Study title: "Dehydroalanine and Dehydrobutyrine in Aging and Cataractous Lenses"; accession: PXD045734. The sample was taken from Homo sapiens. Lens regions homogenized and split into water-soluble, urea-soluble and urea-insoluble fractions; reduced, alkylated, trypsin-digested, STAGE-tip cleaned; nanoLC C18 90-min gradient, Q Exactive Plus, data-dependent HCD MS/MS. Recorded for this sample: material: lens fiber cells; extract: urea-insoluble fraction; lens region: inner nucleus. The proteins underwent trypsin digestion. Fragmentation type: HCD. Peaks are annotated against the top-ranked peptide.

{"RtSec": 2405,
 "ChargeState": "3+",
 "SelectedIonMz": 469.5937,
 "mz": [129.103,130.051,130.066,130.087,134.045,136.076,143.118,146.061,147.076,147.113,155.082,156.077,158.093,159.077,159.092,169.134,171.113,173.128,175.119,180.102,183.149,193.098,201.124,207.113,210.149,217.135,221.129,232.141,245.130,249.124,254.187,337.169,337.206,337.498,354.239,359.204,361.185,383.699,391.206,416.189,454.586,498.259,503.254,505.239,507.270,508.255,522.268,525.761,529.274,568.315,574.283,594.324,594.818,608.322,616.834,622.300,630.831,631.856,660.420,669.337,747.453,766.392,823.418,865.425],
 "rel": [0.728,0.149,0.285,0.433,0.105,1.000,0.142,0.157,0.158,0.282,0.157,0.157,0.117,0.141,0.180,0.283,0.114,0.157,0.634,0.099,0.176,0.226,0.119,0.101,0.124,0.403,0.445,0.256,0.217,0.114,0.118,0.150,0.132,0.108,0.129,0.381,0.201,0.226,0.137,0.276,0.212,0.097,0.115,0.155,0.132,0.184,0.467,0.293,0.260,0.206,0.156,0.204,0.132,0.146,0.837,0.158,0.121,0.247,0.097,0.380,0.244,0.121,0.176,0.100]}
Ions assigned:
* 129.103 = y1-18
* 130.087 = y1-17
* 147.113 = y1
* 416.189 = b3
* 525.761 = b8^2+
* 529.274 = b4
* 574.283 = b9^2+
* 630.831 = b10^2+
* 631.856 = y10^2+
* 660.420 = y5
* 747.453 = y6
Putative IDs:
* [Carbamidomethyl]-SDRLMSFRPIK (60%)
* SD[Carbamidomethyl]RLMSFRPIK (15%)
The peaks do not settle the modification site.
Observed mass: 1405.759 Da